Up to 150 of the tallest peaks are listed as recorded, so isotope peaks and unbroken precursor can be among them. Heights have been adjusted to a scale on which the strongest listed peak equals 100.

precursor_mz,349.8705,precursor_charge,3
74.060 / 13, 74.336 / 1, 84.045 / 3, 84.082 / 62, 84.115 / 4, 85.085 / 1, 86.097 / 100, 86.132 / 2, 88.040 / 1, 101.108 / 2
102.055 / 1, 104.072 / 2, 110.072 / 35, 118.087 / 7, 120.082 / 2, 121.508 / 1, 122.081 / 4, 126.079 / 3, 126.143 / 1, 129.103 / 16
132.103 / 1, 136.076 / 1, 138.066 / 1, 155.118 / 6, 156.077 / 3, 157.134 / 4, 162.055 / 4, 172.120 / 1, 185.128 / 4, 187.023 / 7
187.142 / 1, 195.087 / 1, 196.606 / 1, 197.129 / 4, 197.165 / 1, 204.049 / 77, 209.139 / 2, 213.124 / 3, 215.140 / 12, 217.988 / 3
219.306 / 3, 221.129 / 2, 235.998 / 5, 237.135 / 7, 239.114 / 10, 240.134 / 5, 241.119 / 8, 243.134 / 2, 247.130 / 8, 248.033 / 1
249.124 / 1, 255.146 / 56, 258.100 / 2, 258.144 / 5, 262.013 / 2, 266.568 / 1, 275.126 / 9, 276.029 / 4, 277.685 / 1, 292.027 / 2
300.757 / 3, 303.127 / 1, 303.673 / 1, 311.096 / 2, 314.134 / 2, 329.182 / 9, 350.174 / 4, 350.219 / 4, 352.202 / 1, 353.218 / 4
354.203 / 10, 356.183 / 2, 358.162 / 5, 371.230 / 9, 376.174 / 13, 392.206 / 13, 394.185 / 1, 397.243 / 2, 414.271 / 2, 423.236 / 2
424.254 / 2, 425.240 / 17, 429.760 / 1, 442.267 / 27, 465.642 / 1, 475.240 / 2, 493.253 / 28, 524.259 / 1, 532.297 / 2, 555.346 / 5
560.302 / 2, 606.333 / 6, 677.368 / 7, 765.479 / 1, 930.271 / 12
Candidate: KEIAITHHV
Estimated probability: 99%
Molecular formula: C47H78N14O13; Theoretical neutral mass: 1046.5873 Da; Mass error: +2.3 ppm; Intensity explained: 70%; Bonds covered: 7 of 8; Protein: Ribosomal protein S6 kinase alpha-3 (RPS6KA3, P51812); Observed mass: 1046.590 Da; Residues whose order the peaks leave open: K1-E2
Ions assigned: 74.060 is imm T | 84.045 is imm E-H2O | 84.082 is imm K-NH3 | 85.085 is imm K-NH3 isotope | 86.097 is imm L/I | 101.108 is a1 | 102.055 is imm E | 110.072 is imm H | 118.087 is y1 | 157.134 is internal IA-CO | 185.128 is internal IA | 196.606 is y3^2+ | 197.129 is internal IT-H2O | 213.124 is b4-NH3^2+ | 215.140 is internal IT | 237.135 is y2-H2O | 239.114 is internal TH | 240.134 is b2-H2O | 241.119 is b2-NH3 | 243.134 is internal EI | 247.130 is y4^2+ | 255.146 is y2 | 258.144 is b2 | 275.126 is internal HH | 303.673 is y5^2+ | 352.202 is internal ITH | 353.218 is b3-H2O | 354.203 is b3-NH3 | 358.162 is internal THH-H2O | 371.230 is b3 | 376.174 is internal THH | 392.206 is y3 | 414.271 is a4 | 423.236 is internal AITH | 424.254 is b4-H2O | 425.240 is b4-NH3 | 442.267 is b4 | 475.240 is y4-H2O | 493.253 is y4 | 555.346 is b5 | 606.333 is y5 | 677.368 is y6

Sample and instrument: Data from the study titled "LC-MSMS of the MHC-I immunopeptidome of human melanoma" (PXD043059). The sample is from Homo sapiens. Sample conditions: extract: MHC class I immunoprecipitated peptides. The samples were not digested with a protease. Measured on orbitrap.